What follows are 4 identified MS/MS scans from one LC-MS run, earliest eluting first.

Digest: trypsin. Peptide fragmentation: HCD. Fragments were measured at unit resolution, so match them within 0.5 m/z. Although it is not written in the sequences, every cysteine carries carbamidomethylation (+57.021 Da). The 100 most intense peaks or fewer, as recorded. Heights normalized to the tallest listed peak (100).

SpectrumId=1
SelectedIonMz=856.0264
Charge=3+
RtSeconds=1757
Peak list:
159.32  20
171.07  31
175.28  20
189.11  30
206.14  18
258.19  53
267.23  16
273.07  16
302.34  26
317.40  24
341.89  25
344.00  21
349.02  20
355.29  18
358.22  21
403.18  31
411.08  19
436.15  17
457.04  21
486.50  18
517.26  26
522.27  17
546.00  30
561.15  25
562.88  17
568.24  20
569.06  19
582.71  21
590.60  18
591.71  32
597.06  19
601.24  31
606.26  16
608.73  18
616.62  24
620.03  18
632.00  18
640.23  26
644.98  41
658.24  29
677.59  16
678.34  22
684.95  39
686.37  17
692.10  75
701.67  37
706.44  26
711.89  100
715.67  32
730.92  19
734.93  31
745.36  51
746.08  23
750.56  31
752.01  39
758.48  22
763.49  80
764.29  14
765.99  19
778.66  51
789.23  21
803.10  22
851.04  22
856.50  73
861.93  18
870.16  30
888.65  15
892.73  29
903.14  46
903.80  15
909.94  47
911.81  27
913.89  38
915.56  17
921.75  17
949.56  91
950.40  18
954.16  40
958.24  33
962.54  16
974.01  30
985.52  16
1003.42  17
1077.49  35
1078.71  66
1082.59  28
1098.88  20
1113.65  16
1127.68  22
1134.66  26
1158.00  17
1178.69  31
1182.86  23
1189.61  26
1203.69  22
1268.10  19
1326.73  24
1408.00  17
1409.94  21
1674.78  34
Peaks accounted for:
706.44 → y6
949.56 → y9
1077.49 → y11
1178.69 → y12
678.34 → y20+++
1189.61 → y24++
189.11 → b2
745.36 → b15++
1674.78 → b18
258.19 → b3-H2O
517.26 → b6-H2O
763.49 → y7 or b8
950.40 → y9 M+1
Assignment: TSSDGSVEHTGDNTTGAGEGDDETVK
Assignment confidence: 90%
Alternatives: nothing close
Bonds covered: 7 of 25

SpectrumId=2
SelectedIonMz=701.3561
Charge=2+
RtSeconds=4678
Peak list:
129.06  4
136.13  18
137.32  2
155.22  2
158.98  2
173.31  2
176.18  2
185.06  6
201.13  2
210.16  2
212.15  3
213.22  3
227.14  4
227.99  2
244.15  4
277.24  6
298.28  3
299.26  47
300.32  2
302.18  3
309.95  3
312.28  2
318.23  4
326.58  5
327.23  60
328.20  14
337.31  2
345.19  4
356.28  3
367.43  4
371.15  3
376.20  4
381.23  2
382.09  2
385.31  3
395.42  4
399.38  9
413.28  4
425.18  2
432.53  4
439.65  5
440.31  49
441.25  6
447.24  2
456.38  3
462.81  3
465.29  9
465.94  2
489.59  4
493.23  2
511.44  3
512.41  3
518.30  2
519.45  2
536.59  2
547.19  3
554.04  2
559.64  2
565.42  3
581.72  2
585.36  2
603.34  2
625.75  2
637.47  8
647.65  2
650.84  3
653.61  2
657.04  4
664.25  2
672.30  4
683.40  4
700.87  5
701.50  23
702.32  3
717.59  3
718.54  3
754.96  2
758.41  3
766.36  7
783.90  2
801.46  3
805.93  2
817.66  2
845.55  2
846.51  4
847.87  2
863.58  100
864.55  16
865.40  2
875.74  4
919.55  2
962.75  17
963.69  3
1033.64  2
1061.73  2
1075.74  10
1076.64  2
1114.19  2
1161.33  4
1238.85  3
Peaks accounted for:
318.23 → y3
465.29 → y4
637.47 → y6
863.58 → y8
962.75 → y9
1075.74 → y10
327.23 → b2
440.31 → b3
845.55 → y8-H2O
846.51 → y8-NH3
919.55 → b8-H2O
299.26 → a2
511.44 → a4
441.25 → b3 M+1
864.55 → y8 M+1
963.69 → y9 M+1
1076.64 → y10 M+1
Assignment: YYLVPETAFGNK
Assignment confidence: 99%
Alternatives: nothing close
Bonds covered: 6 of 11

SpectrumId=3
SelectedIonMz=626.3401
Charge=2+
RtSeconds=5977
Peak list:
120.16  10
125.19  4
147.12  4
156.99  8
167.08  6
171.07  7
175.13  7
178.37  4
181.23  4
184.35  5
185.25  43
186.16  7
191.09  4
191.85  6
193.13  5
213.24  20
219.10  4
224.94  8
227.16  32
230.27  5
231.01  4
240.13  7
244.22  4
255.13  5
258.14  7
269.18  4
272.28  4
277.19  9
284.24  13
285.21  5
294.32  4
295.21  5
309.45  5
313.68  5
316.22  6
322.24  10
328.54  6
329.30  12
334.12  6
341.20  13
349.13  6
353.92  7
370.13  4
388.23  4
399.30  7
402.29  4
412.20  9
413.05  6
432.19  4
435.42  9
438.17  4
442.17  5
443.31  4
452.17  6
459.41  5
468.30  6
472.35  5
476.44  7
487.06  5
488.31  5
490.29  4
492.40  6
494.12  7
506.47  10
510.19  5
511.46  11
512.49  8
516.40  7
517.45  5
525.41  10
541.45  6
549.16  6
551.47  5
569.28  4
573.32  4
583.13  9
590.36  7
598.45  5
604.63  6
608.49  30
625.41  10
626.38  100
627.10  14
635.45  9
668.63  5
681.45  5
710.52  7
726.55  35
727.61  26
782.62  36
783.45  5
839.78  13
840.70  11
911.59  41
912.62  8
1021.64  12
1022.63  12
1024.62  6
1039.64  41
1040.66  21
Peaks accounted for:
175.13 → y1
322.24 → y2
435.42 → y3
506.47 → y4
635.45 → y5
782.62 → y6
911.59 → y7
1039.64 → y8
213.24 → b2
341.20 → b3
185.25 → a2
120.16 → imm. F
783.45 → y6 M+1
1040.66 → y8 M+1
Assignment: VIQEFEALFR
Assignment confidence: 99%
Alternatives: nothing close
Bonds covered: 8 of 9

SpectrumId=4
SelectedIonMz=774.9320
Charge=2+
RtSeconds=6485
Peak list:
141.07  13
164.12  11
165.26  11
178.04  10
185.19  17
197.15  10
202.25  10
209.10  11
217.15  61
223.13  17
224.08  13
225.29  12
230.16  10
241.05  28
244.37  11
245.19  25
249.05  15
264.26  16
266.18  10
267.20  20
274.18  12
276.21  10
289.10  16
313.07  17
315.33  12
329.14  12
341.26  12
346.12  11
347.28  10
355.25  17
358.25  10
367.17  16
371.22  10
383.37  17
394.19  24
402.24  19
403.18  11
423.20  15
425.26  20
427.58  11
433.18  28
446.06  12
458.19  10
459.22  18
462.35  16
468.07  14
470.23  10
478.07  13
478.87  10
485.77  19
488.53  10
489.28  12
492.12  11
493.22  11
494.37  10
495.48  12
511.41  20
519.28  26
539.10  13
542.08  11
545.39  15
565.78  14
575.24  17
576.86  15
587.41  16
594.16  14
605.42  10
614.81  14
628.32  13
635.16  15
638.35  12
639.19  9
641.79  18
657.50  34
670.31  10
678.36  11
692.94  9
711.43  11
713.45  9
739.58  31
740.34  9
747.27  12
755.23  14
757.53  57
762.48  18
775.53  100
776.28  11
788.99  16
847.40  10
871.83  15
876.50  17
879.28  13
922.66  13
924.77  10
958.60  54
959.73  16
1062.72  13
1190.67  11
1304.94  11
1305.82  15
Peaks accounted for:
289.10 → y2
402.24 → y3
657.50 → y6
958.60 → y9
1304.94 → y12
245.19 → b2
678.36 → b6
762.48 → b7-NH3
217.15 → a2
959.73 → y9 M+1
Assignment: MIAQFSTIIAAINR
Assignment confidence: 90%
Alternatives: nothing close
Bonds covered: 6 of 13